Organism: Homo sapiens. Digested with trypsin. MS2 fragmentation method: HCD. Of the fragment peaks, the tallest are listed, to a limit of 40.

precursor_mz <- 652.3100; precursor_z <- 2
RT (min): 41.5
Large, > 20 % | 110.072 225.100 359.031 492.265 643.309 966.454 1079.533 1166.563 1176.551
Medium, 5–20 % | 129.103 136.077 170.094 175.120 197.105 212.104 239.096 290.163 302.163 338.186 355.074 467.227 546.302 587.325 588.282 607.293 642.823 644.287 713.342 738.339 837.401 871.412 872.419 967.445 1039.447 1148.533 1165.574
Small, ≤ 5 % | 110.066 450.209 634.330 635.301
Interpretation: HSLEVMN(deam)SMVR, probability 90%
Modifications: deamidation on N7 | Calculated monoisotopic mass: 1302.6060 Da | Explained intensity: 68% | Backbone bonds with an ion: 9 of 10 | From protein: Tyrosine-protein phosphatase non-receptor type 14 (PTPN14, Q15678) | Species: Homo sapiens | Measured neutral mass: 1302.605 Da
Fragment annotation: immonium H = 110.072, y(1) = 175.120, a(2) = 197.105, b(2) = 225.100, b(3) = 338.186, b(8)++ = 450.209, b(4) = 467.227, y(4) = 492.265, y(5) = 607.293, parent-H2O++ = 643.309, y(6) = 738.339, y(7) = 837.401, y(8) = 966.454, y(9) = 1079.533, y(10)-H2O = 1148.533, y(10) = 1166.563